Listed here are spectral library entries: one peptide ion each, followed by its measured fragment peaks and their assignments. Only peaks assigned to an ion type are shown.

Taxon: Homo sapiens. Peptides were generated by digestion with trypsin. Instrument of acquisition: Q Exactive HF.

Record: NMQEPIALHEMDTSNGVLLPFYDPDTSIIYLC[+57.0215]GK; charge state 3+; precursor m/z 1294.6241
314.134 146 int. PDT
364.166 263 y3
374.150 239 b3
389.148 77 int. MQE
408.190 96 int. PFY
477.252 181 y4
503.191 259 b4
514.250 87 int. PDTSI
523.220 512 int. PFYD
627.337 105 int. PDTSII
640.315 390 y5
753.402 206 y6
876.369 76 b16-NH3++
884.890 214 b16++
894.932 199 y15++
1034.502 96 b9
1054.560 163 y9
1163.553 85 b10
1248.612 72 y11-H2O
1266.634 999 y11
1381.672 242 y12
1409.633 77 b12
1510.675 67 b13
1544.732 168 y13
1691.787 67 y14
1788.854 905 y15
1867.849 113 b17
1901.938 112 y16
1980.928 118 b18
1981.928 182 b18 iso1
2076.977 73 b19-NH3
2094.005 187 b19
Reliability: 0.99

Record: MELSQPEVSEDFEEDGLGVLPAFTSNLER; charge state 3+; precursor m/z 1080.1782
226.119 23 int. QP
227.102 48 int. PE
228.135 15 int. NL
233.095 29 a2
261.091 174 b2
326.174 51 int. PEV
329.183 31 int. LSQ
332.109 15 int. SED
355.163 26 int. QPE
374.175 101 b3
392.146 32 int. EDF
443.195 36 b4-H2O
461.209 39 b4
517.768 140 y9++
561.269 16 a5
571.255 61 b5-H2O
574.310 29 y10++
589.266 98 b5
618.318 63 y5
657.271 60 int. PEVSED
719.366 86 y6
866.438 93 y7
896.420 32 b8-H2O
914.430 80 b8
937.475 84 y8
1001.457 30 b9
1034.528 999 y9
1147.612 340 y10
1303.700 203 y12
Reliability: 0.99

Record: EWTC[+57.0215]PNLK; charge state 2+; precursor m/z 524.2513
74.061 352 T immonium
84.045 338 E-H2O immonium
84.082 293 K-NH3 immonium
86.097 999 L/I immonium
87.056 112 N immonium
102.056 343 a1
129.103 339 y1-H2O
130.086 228 y1-NH3
133.043 307 C(cam) immonium
147.113 354 y1
159.092 172 W immonium
260.197 165 y2
288.135 264 a2
298.119 245 b2-H2O
325.188 226 int. PNL
357.214 53 y3-NH3
372.134 54 int. C[+57.0215]PN
374.241 109 y3
454.267 115 y4-NH3
471.293 859 y4
485.217 53 int. C[+57.0215]PNL
614.300 52 y5-NH3
631.323 197 y5
732.371 273 y6
Reliability: 0.99

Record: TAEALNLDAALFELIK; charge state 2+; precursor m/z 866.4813
120.081 614 F immonium
129.102 234 y1-H2O
130.086 202 y1-NH3
145.097 608 a2
147.113 408 y1
173.092 999 b2
260.197 153 y2
272.124 167 int. AEA
302.135 713 b3
373.173 702 b4
373.284 151 y3
390.203 156 int. LFE
502.325 153 y4
649.392 201 y5
833.518 160 y7
1019.578 385 y9
1132.662 255 y10
1359.785 233 y12
Reliability: 0.99

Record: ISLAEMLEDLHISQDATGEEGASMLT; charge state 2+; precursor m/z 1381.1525
201.087 235 int. AE
201.124 401 b2
215.139 328 y2-H2O
216.099 140 int. SQ
217.138 422 int. ML-CO
219.080 475 int. SM
233.150 483 y2
245.132 315 int. ML
270.109 108 int. DAT-H2O
272.162 301 int. SLA
288.120 230 int. DAT
296.197 667 b3-H2O
298.103 277 int. GEE-H2O
314.172 216 int. LAE
314.208 329 b3
316.114 261 int. GEE
332.127 261 int. AEM
332.165 247 int. SML
347.137 124 int. GASM
373.136 237 int. GEEG
385.245 275 b4
401.203 494 int. SLAE
514.295 212 b5
627.316 545 b6-H2O
645.332 539 b6
1002.485 525 b9
1115.560 336 b10
1252.636 998 b11
1365.710 999 b12
1452.741 433 b13
1562.791 232 b14-H2O
1580.825 221 b14
1646.750 227 y16
1695.830 635 b15
1766.867 699 b16
1849.895 300 b17-H2O
1850.903 380 b17-NH3
1867.882 479 b17
2053.954 435 b19
2183.010 309 b20
Reliability: 0.99

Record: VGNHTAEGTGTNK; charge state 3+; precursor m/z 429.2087
102.055 204 E immonium
110.072 462 H immonium
129.103 999 a2
130.087 258 y1-NH3
131.082 93 y2++
141.066 66 int. GT-H2O
147.113 315 y1
157.097 54 b2
159.077 92 int. GT
173.093 32 y3-NH3++
239.114 77 int. HT
244.130 111 y2-NH3
252.109 78 int. NH
261.156 263 y2
280.144 50 y6-H2O++
309.131 173 int. GNH
362.202 108 y3
401.213 70 y4-H2O
410.178 117 int. GNHT
419.225 245 y4
499.239 150 y10-H2O++
508.243 60 y10++
520.272 82 y5
559.278 78 y6-H2O
577.295 198 y6
584.771 88 y12-H2O++
585.267 91 y12-NH3++
593.779 64 y12++
688.323 71 y7-H2O
706.337 63 y7
777.368 96 y8
860.410 65 y9-H2O
878.415 82 y9
Reliability: 0.99